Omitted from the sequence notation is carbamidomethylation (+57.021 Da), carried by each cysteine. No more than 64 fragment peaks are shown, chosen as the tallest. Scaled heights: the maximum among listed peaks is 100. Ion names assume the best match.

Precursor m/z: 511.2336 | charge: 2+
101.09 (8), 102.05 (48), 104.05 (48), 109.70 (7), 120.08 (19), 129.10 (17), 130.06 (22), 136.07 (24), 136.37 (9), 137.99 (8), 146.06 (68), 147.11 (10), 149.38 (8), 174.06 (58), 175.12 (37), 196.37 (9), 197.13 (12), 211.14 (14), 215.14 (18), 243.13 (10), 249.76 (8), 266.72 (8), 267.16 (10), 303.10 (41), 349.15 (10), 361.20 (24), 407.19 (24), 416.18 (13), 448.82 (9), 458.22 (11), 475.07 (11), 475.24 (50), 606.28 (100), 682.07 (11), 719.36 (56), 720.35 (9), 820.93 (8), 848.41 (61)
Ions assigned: 175.12 y1, 361.20 y2, 475.24 y3, 606.28 y4, 719.36 y5, 848.41 y6, 174.06 b1, 303.10 b2, 416.18 b3, 458.22 y3-NH3, 146.06 a1, 215.14 internal EL-CO, 243.13 internal EL, 102.05 imm E, 104.05 imm M
Sequence: [+42.0106]-MELMNWR [high]
Elemental formula: C44H68N12O12S2 | Intensity explained: 70% | Bond coverage: 6 of 6 | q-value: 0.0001 | Protein match: Deoxynucleoside kinase domain-containing protein (AXG93_1520s1010, A0A176VG54) | Protein's organism: Marchantia polymorpha

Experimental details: Material from Marchantia polymorpha was analysed. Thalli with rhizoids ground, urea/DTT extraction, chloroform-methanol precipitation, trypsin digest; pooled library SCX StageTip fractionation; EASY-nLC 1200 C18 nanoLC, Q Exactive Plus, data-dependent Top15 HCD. Experimental condition: run type: fraction series; material: thallus with rhizoids; pooled conditions: Tak-1, Tak-2, Mpfer-1, Mpmri-1; extract: strong cation exchange fractionation; fraction: SCX fraction 7. The protease used was trypsin. Fragmentation by HCD; spectra measured on Q Exactive Plus.